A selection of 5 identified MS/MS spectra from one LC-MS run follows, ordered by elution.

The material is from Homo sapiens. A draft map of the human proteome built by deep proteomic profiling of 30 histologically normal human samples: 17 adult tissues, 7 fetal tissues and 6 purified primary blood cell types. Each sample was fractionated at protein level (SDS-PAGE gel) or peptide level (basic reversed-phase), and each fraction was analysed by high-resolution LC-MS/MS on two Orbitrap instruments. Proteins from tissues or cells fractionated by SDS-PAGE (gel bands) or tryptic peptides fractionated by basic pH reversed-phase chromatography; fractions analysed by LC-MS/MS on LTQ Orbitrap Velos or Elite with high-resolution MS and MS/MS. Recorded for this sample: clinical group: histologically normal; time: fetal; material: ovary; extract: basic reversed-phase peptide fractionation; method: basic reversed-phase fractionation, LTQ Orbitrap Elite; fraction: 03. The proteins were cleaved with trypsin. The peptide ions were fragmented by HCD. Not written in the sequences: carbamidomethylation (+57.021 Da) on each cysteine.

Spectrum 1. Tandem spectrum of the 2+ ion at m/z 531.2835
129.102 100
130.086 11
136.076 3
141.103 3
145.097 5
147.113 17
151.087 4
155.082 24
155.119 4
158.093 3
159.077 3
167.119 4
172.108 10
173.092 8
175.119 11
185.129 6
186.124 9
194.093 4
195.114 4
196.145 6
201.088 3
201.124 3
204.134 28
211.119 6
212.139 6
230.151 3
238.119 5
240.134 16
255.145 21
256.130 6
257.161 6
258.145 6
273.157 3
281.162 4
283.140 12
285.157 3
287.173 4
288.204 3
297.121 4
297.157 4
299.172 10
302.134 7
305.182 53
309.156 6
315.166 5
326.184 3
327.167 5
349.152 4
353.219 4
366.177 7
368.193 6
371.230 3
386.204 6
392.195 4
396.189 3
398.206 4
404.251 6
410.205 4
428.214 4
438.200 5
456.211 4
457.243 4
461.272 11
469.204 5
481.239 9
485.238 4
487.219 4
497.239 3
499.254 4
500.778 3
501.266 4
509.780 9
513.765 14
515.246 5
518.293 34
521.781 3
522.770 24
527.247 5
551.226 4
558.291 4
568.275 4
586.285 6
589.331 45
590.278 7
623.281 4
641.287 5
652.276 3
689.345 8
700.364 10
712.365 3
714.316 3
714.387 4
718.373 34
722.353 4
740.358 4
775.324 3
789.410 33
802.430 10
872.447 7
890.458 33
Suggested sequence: [+43.0058]-KTAEAGGVTGK
Confidence in the match: confident, 99%
Molecular formula: C43H76N14O17
Observed mass: 1060.552 Da
Fragment annotation:
m/z 147.113: y1+
m/z 204.134: y2+
m/z 305.182: y3+
m/z 404.251: y4+
m/z 461.272: y5+
m/z 518.293: y6+
m/z 589.331: y7+
m/z 718.373: y8+
m/z 789.410: y9+
m/z 890.458: y10+
m/z 172.108: b1+
m/z 273.157: b2+
m/z 129.102: y1-H2O+
m/z 130.086: y1-NH3+
m/z 186.124: y2-H2O+
m/z 287.173: y3-H2O+
m/z 501.266: y6-NH3+
m/z 700.364: y8-H2O+
m/z 386.204: y9-H2O++
m/z 872.447: y10-H2O+
m/z 255.145: b2-H2O+
m/z 256.130: b2-NH3+
m/z 326.184: b3-H2O+
m/z 327.167: b3-NH3+
m/z 456.211: b4-NH3+
m/z 527.247: b5-NH3+
m/z 641.287: b7-NH3+
m/z 740.358: b8-NH3+
m/z 522.770: p-NH3++
m/z 145.097: int TA-CO
m/z 155.082: int TA-H2O
m/z 159.077: int TG
m/z 173.092: int TA
m/z 201.088: int AE
m/z 201.124: int VT
m/z 240.134: int GVT-H2O
m/z 258.145: int GVT
m/z 285.157: int AGGV
m/z 302.134: int TAE
m/z 315.166: int GGVT

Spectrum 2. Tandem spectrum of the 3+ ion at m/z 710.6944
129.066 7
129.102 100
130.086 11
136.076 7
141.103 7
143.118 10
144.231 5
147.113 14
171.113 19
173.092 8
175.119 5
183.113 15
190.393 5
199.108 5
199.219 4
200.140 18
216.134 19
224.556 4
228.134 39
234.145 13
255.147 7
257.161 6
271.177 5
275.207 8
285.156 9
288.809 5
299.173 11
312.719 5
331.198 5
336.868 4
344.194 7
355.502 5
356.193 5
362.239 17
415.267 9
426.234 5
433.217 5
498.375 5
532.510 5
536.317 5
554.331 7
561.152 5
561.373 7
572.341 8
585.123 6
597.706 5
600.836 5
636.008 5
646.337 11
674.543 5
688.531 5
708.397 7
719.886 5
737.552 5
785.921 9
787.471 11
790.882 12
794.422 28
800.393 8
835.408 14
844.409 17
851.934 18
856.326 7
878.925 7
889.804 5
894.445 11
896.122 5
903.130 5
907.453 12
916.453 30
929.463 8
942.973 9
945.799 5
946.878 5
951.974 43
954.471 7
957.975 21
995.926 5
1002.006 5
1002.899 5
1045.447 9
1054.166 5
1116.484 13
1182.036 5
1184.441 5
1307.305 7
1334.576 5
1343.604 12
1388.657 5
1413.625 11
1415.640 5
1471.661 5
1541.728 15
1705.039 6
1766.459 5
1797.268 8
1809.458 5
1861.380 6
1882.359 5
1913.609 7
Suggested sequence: GAVAEDGDELRTEPEAKKSK
Confidence in the match: confident, 99%
Molecular formula: C88H148N26O35
Observed mass: 2129.061 Da
Fragment annotation:
m/z 147.113: y1+
m/z 234.145: y2+
m/z 362.239: y3+
m/z 561.373: y5+
m/z 787.471: y7+
m/z 708.397: y12++
m/z 794.422: y14++
m/z 851.934: y15++
m/z 916.453: y16++
m/z 951.974: y17++
m/z 129.066: b2+
m/z 228.134: b3+
m/z 299.173: b4+
m/z 1343.604: b13+
m/z 129.102: y1-H2O+
m/z 130.086: y1-NH3+
m/z 216.134: y2-H2O+
m/z 907.453: y16-H2O++
m/z 942.973: y17-H2O++
m/z 200.140: a3+
m/z 271.177: a4+
m/z 415.267: int AKKS
m/z 426.234: int PEAK
m/z 554.331: int PEAKK

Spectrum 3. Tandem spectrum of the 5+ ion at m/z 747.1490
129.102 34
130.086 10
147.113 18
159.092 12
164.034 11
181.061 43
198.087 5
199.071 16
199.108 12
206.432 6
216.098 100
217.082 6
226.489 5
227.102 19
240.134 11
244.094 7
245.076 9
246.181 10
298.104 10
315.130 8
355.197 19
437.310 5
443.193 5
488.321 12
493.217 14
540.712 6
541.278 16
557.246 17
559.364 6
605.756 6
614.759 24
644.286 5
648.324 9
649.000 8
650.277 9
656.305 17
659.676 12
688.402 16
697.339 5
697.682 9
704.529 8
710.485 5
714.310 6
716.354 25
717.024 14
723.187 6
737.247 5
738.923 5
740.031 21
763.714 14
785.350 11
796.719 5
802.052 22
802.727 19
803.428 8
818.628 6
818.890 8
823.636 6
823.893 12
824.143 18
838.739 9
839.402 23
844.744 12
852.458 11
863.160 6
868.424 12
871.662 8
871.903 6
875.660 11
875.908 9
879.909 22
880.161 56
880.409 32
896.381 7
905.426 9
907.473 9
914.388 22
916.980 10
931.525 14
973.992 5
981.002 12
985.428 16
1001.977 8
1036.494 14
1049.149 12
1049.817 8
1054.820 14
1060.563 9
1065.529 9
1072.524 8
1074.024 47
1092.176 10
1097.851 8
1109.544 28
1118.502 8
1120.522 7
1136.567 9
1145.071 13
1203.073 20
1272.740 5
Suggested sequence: SQPEKWDEEAQDAAGEEEKEQEKEKDAENKVK
Confidence in the match: confident, 99%
Molecular formula: C155H243N43O64
Observed mass: 3730.709 Da
Fragment annotation:
m/z 147.113: y1+
m/z 246.181: y2+
m/z 488.321: y4+
m/z 688.402: y6+
m/z 803.428: y7+
m/z 931.525: y8+
m/z 1060.563: y9+
m/z 981.002: y16++
m/z 697.339: y17+++
m/z 1074.024: y18++
m/z 716.354: y18+++
m/z 1109.544: y19++
m/z 740.031: y19+++
m/z 1145.071: y20++
m/z 763.714: y20+++
m/z 802.052: y21+++
m/z 844.744: y22+++
m/z 868.424: y23+++
m/z 1054.820: y27+++
m/z 216.098: b2+
m/z 129.102: y1-H2O+
m/z 130.086: y1-NH3+
m/z 907.473: y15-H2O++
m/z 1065.529: y18-NH3++
m/z 1136.567: y20-NH3++
m/z 198.087: b2-H2O+
m/z 199.071: b2-NH3+
m/z 315.130: int AQD
m/z 355.197: int PEK
m/z 541.278: int PEKW
m/z 656.305: int PEKWD
m/z 785.350: int PEKWDE
m/z 159.092: immonium W

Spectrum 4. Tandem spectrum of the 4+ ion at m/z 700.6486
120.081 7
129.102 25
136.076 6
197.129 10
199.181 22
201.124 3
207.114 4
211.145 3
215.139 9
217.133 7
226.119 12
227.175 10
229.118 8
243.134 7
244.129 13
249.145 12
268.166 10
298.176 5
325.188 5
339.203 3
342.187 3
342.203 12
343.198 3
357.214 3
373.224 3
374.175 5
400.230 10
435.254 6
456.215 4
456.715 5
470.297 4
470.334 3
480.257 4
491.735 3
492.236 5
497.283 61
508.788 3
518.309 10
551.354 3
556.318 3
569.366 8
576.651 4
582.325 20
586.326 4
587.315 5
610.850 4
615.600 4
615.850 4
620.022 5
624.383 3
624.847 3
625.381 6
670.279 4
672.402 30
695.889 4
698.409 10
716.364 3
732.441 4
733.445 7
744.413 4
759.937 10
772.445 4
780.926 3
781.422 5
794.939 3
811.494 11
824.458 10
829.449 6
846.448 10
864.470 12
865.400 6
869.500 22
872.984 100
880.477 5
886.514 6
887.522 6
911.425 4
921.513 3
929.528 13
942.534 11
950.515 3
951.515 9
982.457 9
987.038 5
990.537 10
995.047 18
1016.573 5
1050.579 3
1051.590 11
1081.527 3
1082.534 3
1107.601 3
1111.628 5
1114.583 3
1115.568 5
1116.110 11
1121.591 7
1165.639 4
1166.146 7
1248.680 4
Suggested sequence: LLDKVELMLPEKLRPLYNHPAGPR
Confidence in the match: confident, 99%
Molecular formula: C128H211N35O33S
Observed mass: 2798.565 Da
Fragment annotation:
m/z 400.230: y4+
m/z 497.283: y5+
m/z 249.145: y5++
m/z 1121.591: y10+
m/z 695.889: y12++
m/z 759.937: y13++
m/z 824.458: y14++
m/z 872.984: y15++
m/z 582.325: y15+++
m/z 929.528: y16++
m/z 620.022: y16+++
m/z 995.047: y17++
m/z 1051.590: y18++
m/z 1116.110: y19++
m/z 744.413: y19+++
m/z 1165.639: y20++
m/z 227.175: b2+
m/z 342.203: b3+
m/z 470.297: b4+
m/z 569.366: b5+
m/z 698.409: b6+
m/z 811.494: b7+
m/z 942.534: b8+
m/z 480.257: y5-NH3+
m/z 864.470: y15-NH3++
m/z 1107.601: y19-NH3++
m/z 551.354: b5-H2O+
m/z 199.181: a2+
m/z 201.124: int LD-CO
m/z 211.145: int LP
m/z 215.139: int EL-CO
m/z 226.119: int PAG
m/z 229.118: int LD
m/z 243.134: int EL
m/z 244.129: int DK
m/z 342.187: int MLP
m/z 343.198: int DKV
m/z 357.214: int LDK
m/z 374.175: int ELM
m/z 624.383: int PEKLR
m/z 136.076: immonium Y
m/z 1166.146: y20++ M+1

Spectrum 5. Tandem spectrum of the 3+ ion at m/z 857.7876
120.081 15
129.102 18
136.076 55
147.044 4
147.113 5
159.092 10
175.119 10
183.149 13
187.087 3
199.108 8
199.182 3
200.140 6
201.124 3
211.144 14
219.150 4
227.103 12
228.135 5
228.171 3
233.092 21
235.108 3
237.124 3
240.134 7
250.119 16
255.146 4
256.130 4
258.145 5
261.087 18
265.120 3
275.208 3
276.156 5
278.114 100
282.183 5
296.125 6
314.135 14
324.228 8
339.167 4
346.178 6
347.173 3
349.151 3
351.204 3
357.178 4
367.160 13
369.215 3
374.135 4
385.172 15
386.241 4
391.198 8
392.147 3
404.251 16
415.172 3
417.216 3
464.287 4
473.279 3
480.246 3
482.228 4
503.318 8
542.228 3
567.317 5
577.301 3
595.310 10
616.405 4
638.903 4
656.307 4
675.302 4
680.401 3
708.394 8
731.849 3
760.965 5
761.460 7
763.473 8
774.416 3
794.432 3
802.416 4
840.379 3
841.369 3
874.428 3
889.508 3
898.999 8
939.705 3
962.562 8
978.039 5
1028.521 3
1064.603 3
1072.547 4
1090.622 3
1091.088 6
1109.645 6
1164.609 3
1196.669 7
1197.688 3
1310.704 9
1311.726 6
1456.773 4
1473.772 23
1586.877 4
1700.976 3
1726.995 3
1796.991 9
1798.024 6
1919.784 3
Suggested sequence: YNLPESAPLIYNSFAQFLVKEK
Confidence in the match: confident, 99%
Molecular formula: C122H183N27O34
Observed mass: 2570.341 Da
Fragment annotation:
m/z 147.113: y1+
m/z 276.156: y2+
m/z 404.251: y3+
m/z 503.318: y4+
m/z 616.405: y5+
m/z 763.473: y6+
m/z 962.562: y8+
m/z 1109.645: y9+
m/z 1196.669: y10+
m/z 1310.704: y11+
m/z 1473.772: y12+
m/z 1586.877: y13+
m/z 1796.991: y15+
m/z 898.999: y15++
m/z 978.039: y17++
m/z 1091.088: y19++
m/z 278.114: b2+
m/z 391.198: b3+
m/z 129.102: y1-H2O+
m/z 258.145: y2-H2O+
m/z 386.241: y3-H2O+
m/z 473.279: y8-NH3++
m/z 261.087: b2-NH3+
m/z 250.119: a2+
m/z 183.149: int LP-CO
m/z 199.108: int PE-CO
m/z 200.140: int NL-CO
m/z 211.144: int LP
m/z 227.103: int PE
m/z 228.135: int NL
m/z 228.171: int VK
m/z 235.108: int SF
m/z 256.130: int SAP
m/z 282.183: int APL
m/z 296.125: int PES-H2O
m/z 314.135: int PES
m/z 324.228: int PLI
m/z 347.173: int FAQ
m/z 349.151: int NSF
m/z 369.215: int SAPL
m/z 385.172: int PESA
m/z 482.228: int PESAP
m/z 595.310: int PESAPL
m/z 120.081: immonium F
m/z 136.076: immonium Y